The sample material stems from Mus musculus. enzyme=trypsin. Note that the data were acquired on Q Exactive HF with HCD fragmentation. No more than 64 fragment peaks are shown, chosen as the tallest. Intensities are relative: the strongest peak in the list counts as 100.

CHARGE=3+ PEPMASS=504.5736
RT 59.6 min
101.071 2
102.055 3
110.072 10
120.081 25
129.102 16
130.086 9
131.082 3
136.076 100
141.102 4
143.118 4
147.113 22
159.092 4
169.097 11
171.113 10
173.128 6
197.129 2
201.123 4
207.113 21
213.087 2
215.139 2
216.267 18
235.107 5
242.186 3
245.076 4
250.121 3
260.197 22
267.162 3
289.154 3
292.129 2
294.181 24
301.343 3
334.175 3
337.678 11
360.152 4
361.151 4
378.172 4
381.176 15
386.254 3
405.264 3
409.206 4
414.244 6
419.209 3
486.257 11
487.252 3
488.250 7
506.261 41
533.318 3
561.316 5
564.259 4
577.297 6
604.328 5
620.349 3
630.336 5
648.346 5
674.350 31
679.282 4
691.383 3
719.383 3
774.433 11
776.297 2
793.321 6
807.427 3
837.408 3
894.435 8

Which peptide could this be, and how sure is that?
SRGLFSANDWQCK - 99%

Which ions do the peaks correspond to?
imm. Q at 101.071; imm. F at 120.081; y1-H2O at 129.102; y1-NH3 at 130.086; y1 at 147.113; imm. W at 159.092; y2 at 250.121; y3-NH3 at 361.151; b4 at 414.244; a5 at 533.318; b5 at 561.316; y4 at 564.259; a6 at 620.349; b6-H2O at 630.336; b6 at 648.346; y5 at 679.282; a7 at 691.383; b7 at 719.383; y6-NH3 at 776.297; y6 at 793.321

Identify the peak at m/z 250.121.
The identity of the m/z 250.121 peak is y2: the last 2 residues (CK), charge 1+.

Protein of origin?
Zinc finger Ran-binding domain-containing protein 2 (Zranb2, Q9R020), residues 60 to 72.